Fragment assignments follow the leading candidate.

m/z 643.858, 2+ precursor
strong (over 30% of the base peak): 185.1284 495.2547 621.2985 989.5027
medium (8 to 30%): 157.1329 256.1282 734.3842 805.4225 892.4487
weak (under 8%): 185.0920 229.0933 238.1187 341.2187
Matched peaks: y6 (621.2985), y7 +L (734.3842), y8 +A (805.4225), y9 +S (892.4487), y10 +P (989.5027), y10^2 (495.2547), b2 +AL (185.1284), a2 (157.1329), int(PS) (185.0920), int(PSA-H2O) (238.1187), int(PSA) (256.1282)
Candidate: ALIPSALGTNSSR (99%)
Molecular formula: C54H95N17O19
Calculated monoisotopic mass: 1285.6990 Da
Matched intensity: 95%
Bonds covered: 6 of 12
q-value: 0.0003
Protein: Galectin-3-binding protein (CANT1, A0A8C0RWJ2)
Residues: 893-905
Order not fixed by the main ion series: A1-L2, G8-R13

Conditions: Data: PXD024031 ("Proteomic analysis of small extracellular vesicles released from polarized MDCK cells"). The biological material was derived from Canis lupus familiaris. The sample: strain: MDCK; material: small extracellular vesicles (100,000 g pellet) from conditioned medium; medium: culture medium without fetal bovine serum. The peptides result from digestion with trypsin. Instrument = Q Exactive.